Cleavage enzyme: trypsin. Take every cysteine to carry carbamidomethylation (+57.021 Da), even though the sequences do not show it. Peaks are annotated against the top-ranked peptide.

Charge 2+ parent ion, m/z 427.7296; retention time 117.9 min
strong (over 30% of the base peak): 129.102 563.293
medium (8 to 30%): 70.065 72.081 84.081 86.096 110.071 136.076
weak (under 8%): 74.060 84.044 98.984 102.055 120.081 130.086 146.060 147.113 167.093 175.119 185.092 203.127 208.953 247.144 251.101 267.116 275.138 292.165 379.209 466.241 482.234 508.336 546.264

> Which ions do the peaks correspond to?
70.065 [immonium P], 84.081 [immonium K-NH3], 120.081 [immonium F], 136.076 [immonium Y], 175.119 [y_1], 275.138 [b_2-NH3], 292.165 [b_2], 379.209 [y_3], 466.241 [y_4], 546.264 [y_5-NH3], 563.293 [y_5]

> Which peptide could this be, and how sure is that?
- YKPSFGR: 95%

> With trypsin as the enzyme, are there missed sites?
Zero.

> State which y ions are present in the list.
y1, y3, y4 and y5.